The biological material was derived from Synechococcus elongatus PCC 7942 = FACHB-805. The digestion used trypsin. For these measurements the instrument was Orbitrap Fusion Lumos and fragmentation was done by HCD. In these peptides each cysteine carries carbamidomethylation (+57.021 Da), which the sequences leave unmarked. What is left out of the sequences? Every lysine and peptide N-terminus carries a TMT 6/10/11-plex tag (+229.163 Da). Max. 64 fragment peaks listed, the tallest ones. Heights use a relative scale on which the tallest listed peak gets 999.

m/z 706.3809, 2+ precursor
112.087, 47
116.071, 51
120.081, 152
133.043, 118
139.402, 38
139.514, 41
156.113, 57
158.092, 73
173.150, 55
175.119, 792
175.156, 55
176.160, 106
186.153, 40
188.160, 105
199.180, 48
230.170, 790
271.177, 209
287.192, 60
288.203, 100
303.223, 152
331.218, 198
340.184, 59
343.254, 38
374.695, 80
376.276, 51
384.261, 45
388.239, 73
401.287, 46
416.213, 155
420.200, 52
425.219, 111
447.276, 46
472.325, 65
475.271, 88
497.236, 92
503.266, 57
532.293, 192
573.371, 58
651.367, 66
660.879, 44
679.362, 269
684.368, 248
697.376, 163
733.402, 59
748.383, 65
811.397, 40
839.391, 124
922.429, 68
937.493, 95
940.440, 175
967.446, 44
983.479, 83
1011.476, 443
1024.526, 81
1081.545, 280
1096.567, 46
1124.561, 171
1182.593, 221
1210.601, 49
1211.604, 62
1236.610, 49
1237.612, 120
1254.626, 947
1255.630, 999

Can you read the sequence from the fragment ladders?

The precursor at m/z 706.3809 with charge 2+ has a neutral mass of 1410.747 Da.

The y-ion series, read from the C-terminus, with a start of 19.018 (water plus a proton):
y1 175.119: +156.101 = R
y2 288.203: +113.084 = L/I
y3 401.287: +113.084 = L/I
y4 472.325: +71.038 = A
y5 573.371: +101.046 = T
y6 733.402: +160.031 = C(+57.02)
y8 937.493: +204.091 = a gap that fits F + G (order open)
y9 1024.526: +87.033 = S
y10 1081.545: +57.019 = G
Last y ion to whole peptide (MH+): 330.21 = T with the terminal +229.16

Reading from the N-terminal end, the b series starts at a proton (1.007):
b1 331.218: +330.211 = T with the terminal +229.16
b2 388.239: +57.021 = G
b3 475.271: +87.032 = S
b4 532.293: +57.022 = G
b5 679.362: +147.069 = F
b6 839.391: +160.029 = C(+57.02)
b7 940.440: +101.049 = T
b8 1011.476: +71.036 = A
b9 1124.561: +113.085 = L/I
From the last b ion up to MH+ less water: 269.18 = a gap that fits L/I + R (order open)

With a calculated mass of 1410.749 Da, TGSGFCTAIIR is the matched peptide. The mass differences alone cannot distinguish L from I.

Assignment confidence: 0.99
Fragment assignments:
ion	m/z
imm(R-NH3)	112.087
imm(F)	120.081
imm(C(cam))	133.043
y1-NH3	158.092
y1	175.119
tag ion	230.170
y2-NH3	271.177
y5²⁺	287.192
y2	288.203
a1	303.223
b1	331.218
y3-NH3	384.261
b2	388.239
y3	401.287
a3	447.276
y4	472.325
b3	475.271
b4	532.293
y5	573.371
a5	651.367
b5	679.362
precursor-H2O²⁺	697.376
y6	733.402
a6	811.397
b6	839.391
b7-H2O	922.429
y8	937.493
b7	940.440
a8	983.479
b8	1011.476
y9	1024.526
y10	1081.545
a9	1096.567
b9	1124.561